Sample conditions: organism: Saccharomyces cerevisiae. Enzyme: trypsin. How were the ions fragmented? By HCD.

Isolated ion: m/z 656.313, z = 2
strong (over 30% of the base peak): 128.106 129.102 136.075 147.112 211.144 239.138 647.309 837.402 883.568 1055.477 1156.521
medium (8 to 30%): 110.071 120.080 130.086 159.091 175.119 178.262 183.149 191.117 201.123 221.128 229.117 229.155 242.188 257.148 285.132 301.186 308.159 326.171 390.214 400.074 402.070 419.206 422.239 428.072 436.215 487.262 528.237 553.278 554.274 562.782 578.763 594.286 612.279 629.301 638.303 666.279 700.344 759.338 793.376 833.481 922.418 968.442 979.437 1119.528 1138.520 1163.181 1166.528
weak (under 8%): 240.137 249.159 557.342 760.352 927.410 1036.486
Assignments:
  110.07 immonium H
  120.08 immonium F
  128.11 a(1)+
  129.10 y(1)-H2O+
  130.09 y(1)-NH3+
  136.08 immonium Y
  147.11 y(1)+
  159.09 immonium W
  229.16 a(2)+
  239.14 b(2)-H2O+
  257.15 b(2)+
  285.13 HF internal
  326.17 b(3)-H2O+
  390.21 y(3)+
  419.21 y(6)++
  528.24 y(8)++
  553.28 y(4)+
  578.76 y(9)++
  612.28 b(5)+
  647.31 p-H2O++
  700.34 y(5)+
  759.34 b(6)+
  837.40 y(6)+
  922.42 b(7)+
  968.44 y(7)+
  979.44 b(8)+
  1055.48 y(8)+
  1138.52 y(9)-H2O+
  1156.52 y(9)+
Top hit: (ac)-LTSMHFYGWK
Chance of being right: 40%
Other candidates: (ac)-ITSMHFYGWK (confidence 40%); other (confidence 20%)
These differ only by I and L, which have the same mass.
Neutral mass: 1310.611 Da